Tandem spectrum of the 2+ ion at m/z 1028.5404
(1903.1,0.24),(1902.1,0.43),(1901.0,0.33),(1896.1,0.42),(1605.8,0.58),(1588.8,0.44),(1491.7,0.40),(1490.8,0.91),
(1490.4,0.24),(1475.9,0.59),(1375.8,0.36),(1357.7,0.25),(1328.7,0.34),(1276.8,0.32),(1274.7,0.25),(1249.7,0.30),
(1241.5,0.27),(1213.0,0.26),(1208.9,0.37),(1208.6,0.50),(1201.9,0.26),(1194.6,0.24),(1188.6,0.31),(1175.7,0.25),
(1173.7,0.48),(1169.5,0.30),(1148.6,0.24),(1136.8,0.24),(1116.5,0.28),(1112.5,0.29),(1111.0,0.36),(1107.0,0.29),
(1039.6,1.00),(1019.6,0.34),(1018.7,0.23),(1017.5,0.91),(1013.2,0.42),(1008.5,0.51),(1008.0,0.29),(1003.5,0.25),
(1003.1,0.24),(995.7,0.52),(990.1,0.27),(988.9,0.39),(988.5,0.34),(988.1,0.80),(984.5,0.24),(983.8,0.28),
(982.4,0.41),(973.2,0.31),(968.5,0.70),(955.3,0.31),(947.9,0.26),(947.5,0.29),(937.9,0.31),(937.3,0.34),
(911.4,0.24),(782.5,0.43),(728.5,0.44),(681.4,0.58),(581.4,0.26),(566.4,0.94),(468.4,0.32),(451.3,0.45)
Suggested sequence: [+304.2071]-FNDYAFLTAEEK[+304.2071] (confidence 55%)
Precursor neutral mass: 2055.066 Da
What each peak is: y1 at 451.3; b2 at 566.4; b3 at 681.4; prec-H2O^2 at 1019.6; b7 at 1175.7; b8 at 1276.8; y9 at 1375.8; y10 at 1490.8; y10 iso1 at 1491.7; b11-NH3 at 1588.8; b11 at 1605.8

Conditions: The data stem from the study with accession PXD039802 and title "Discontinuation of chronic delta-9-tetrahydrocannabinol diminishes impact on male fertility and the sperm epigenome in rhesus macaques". Biological source: Macaca mulatta. The enzyme used for digestion was trypsin. Instrument: Orbitrap Fusion. Fragment tolerance: 0.5 m/z.